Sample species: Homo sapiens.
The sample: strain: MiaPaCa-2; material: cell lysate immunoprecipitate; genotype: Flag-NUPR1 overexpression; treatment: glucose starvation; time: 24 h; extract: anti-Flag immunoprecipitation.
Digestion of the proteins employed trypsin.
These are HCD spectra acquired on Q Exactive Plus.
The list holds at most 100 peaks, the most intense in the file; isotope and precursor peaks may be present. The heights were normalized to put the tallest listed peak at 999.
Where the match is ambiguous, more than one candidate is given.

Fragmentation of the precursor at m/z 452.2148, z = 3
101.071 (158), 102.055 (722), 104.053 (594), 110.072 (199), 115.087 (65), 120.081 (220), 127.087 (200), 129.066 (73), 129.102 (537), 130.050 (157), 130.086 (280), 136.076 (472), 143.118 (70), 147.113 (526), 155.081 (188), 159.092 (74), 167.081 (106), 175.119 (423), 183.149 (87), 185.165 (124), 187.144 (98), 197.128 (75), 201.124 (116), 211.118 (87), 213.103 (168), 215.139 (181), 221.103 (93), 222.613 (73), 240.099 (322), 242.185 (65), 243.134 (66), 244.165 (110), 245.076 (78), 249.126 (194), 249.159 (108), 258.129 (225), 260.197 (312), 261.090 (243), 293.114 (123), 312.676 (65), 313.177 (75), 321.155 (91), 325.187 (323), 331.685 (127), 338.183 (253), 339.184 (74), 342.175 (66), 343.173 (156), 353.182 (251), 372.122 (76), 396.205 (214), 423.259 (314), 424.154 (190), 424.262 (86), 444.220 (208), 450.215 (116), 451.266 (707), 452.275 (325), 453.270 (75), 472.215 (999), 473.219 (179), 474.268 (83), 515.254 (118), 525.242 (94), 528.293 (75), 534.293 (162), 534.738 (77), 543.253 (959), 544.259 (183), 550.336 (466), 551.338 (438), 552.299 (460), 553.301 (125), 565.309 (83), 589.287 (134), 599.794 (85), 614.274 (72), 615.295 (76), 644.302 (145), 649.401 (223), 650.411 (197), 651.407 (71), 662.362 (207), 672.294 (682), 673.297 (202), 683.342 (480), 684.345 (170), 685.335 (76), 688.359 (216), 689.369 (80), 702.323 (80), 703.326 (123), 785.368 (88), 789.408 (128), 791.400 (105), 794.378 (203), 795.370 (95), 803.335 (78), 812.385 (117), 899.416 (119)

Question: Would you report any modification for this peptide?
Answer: No, there is none to report.

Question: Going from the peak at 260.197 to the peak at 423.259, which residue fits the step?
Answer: gap=163.062; residue=tyrosine (Y); residue mass=163.063

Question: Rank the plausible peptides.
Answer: ARDEAEMEYLK
Match confidence: 99%

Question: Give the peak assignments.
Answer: 472.215 = b4; 543.253 = b5; 102.055 = imm E; 672.294 = b6; 104.053 = imm M; 129.102 = y1-H2O; 147.113 = y1; 683.342 = y5; 136.076 = imm Y; 552.299 = y4; 423.259 = y3; 260.197 = y2; 130.086 = y1-NH3; 444.220 = a4; 794.378 = y6-H2O; 673.297 = b6 13C; 424.154 = internal MEY; 544.259 = b5 13C; 473.219 = b4 13C; 684.345 = y5 13C; 534.293 = y4-H2O; 343.173 = b3; 644.302 = a6; 553.301 = y4 13C; 515.254 = a5; 812.385 = y6; 525.242 = b5-H2O; 211.118 = b2-NH3; 424.262 = y3 13C; 803.335 = b7; 342.175 = y5++; 242.185 = y2-H2O

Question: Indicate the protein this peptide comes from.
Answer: Merlin (NF2, P35240), residues 199 to 209.

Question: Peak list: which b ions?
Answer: b3, b4, b5, b6 and b7.

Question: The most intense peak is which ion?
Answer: Identity of m/z 472.215: b4 - the first 4 residues (ARDE), charge 1+.

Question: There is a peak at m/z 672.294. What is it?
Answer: That peak, m/z 672.294, is b6: the first 6 residues (ARDEAE), charge 1+.